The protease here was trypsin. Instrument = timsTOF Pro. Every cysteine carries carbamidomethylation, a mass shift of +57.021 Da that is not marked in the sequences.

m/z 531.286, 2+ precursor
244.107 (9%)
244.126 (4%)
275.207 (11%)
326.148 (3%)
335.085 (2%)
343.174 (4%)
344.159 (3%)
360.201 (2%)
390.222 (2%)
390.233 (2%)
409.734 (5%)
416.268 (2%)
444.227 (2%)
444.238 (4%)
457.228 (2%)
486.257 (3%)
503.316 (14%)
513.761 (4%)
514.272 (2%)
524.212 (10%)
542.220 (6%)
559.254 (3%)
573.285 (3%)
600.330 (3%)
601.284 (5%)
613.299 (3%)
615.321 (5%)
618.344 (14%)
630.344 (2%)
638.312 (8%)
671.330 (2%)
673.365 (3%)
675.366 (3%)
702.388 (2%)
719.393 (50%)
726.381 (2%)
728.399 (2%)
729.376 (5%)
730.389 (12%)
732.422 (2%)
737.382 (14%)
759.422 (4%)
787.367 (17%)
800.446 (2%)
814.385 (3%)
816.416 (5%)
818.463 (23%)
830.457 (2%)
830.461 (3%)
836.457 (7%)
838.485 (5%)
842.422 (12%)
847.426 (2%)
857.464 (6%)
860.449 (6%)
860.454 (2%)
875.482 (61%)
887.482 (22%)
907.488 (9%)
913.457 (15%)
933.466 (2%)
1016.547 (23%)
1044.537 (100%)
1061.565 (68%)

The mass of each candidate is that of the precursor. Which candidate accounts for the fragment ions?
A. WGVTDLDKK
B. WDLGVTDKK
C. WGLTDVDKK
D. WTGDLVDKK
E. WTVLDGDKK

WGVTDLDKK (A). Series b and y, matched ions: 14 for A, 4 for B, 7 for C, 4 for D and 6 for E.

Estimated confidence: 0.99
Ions assigned: 1061.565 [parent], 875.482 [y8], 719.393 [y6], 818.463 [y7], 787.367 [b7], 618.344 [y5], 503.316 [y4], 275.207 [y2], 244.107 [b2], 857.464 [y8-H2O], 409.734 [y7++], 343.174 [b3], 600.330 [y5-H2O], 559.254 [b5], 390.233 [y3], 800.446 [y7-H2O], 360.201 [y6++], 444.227 [b4]